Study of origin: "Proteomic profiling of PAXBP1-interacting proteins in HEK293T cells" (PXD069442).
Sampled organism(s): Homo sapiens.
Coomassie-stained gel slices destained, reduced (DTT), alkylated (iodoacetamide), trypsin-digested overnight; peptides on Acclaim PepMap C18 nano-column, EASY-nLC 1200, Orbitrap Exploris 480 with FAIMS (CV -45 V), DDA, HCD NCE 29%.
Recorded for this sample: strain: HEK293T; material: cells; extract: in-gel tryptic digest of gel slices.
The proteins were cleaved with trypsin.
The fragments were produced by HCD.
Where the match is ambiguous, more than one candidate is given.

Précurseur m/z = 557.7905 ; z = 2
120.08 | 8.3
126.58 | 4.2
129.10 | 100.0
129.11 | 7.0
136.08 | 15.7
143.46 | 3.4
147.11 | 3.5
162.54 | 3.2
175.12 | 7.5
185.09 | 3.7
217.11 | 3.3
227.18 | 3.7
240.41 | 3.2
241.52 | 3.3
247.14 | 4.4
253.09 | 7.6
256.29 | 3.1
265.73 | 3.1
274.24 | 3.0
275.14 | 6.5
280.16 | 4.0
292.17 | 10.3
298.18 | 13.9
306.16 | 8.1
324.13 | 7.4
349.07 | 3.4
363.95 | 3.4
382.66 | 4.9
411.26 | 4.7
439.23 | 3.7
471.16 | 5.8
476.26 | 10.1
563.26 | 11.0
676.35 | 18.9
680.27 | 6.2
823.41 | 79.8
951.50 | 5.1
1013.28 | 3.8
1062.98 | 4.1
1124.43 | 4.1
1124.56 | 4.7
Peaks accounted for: y1 175.12, y2 306.16, y4 563.26, y5 676.35, y6 823.41, y7 951.50, y7 2+ 476.26, b2 292.17, b3 439.23, b2-NH3 275.14, F immonium 120.08, Y immonium 136.08
Top candidate: YKFLQEMR
Match confidence: 99%
Modifications: none | Error: +2.1 ppm | Explained intensity: 45% | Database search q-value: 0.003 | Organism: Homo sapiens